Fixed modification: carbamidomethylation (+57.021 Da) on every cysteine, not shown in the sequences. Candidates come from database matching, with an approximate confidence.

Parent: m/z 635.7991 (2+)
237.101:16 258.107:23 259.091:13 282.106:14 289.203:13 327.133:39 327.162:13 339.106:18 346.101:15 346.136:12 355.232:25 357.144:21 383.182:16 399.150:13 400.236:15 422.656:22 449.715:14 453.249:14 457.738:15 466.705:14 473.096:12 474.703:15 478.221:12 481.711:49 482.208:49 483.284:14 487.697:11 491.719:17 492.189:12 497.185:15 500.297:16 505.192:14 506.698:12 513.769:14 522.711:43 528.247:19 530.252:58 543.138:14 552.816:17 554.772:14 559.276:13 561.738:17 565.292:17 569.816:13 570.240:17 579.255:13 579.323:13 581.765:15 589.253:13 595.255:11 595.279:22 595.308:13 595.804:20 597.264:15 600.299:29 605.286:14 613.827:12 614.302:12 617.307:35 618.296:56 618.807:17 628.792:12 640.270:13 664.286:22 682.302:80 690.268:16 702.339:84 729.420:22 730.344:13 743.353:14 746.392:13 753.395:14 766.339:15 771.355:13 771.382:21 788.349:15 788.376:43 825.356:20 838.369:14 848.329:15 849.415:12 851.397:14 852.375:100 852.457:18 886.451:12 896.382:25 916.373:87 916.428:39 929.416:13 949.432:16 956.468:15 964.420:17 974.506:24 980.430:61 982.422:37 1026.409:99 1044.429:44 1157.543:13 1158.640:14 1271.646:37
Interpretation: LIQSM[+15.9949]SCM[+15.9949]LR
Probability: 99%
Mods: oxidation on M5 and oxidation on M8
Molecular formula: C50H91N15O17S3
Intensity explained: 26%
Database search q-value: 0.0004
Species: Schizosaccharomyces pombe
Identified fragments: 355.232 -> b3 | 522.711 -> y8^2+ | 579.255 -> y9^2+ | 595.279 -> y4 | 664.286 -> y5-H2O | 682.302 -> y5 | 852.375 -> y7-CH4SO | 916.373 -> y7 | 980.430 -> y8-CH4SO | 1026.409 -> y8-H2O | 1044.429 -> y8

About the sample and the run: Sample species: Schizosaccharomyces pombe 927. The sample: material: mitochondria; extract: anti-cMyc immunoprecipitate. The proteins underwent trypsin digestion. Note that the instrument was timsTOF Pro.